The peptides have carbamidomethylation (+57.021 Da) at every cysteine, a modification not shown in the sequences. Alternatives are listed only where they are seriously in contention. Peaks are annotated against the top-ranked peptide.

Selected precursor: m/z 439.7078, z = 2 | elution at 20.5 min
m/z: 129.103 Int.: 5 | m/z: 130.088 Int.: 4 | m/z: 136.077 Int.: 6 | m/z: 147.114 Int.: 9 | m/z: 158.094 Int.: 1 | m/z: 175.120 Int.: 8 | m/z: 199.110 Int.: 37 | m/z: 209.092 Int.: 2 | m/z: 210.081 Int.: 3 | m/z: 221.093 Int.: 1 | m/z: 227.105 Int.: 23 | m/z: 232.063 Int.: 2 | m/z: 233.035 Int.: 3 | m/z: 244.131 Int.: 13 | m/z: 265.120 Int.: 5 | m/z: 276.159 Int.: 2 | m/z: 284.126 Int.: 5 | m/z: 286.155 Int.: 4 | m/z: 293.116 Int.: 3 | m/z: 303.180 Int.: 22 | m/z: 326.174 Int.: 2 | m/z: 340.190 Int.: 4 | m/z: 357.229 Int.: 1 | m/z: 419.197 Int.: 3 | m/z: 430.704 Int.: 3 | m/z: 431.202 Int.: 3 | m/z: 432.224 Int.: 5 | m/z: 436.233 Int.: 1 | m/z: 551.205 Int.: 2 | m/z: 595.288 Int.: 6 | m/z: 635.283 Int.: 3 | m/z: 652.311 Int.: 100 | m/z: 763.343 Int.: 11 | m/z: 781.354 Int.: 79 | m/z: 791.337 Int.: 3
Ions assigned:
- 175.120: y1 +R
- 303.180: y2 +Q
- 432.224: y3 +E
- 595.288: y4 +Y
- 652.311: y5 +G
- 781.354: y6 +E
- 227.105: b2 +PE
- 284.126: b3 +G
- 158.094: y1-NH3
- 286.155: y2-NH3
- 635.283: y5-NH3
- 763.343: y6-H2O
- 209.092: b2-H2O
- 199.110: a2
- 430.704: parent-H2O^2
- 221.093: internal-GY
- 265.120: internal-YE-CO
- 293.116: internal-YE
- 136.077: imm(Y)
- 431.202: parent-H2O^2+i
Possible sequences:
#1 PEGYEQR: 99%
Modifications: none; Elemental formula: C37H55N11O14; Theoretical neutral mass: 877.3930 Da; Precursor mass error: +9.2 ppm; Bonds covered: 6 of 6; Measured neutral mass: 877.401 Da

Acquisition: The sample derives from Homo sapiens. Fragmentation was done with HCD.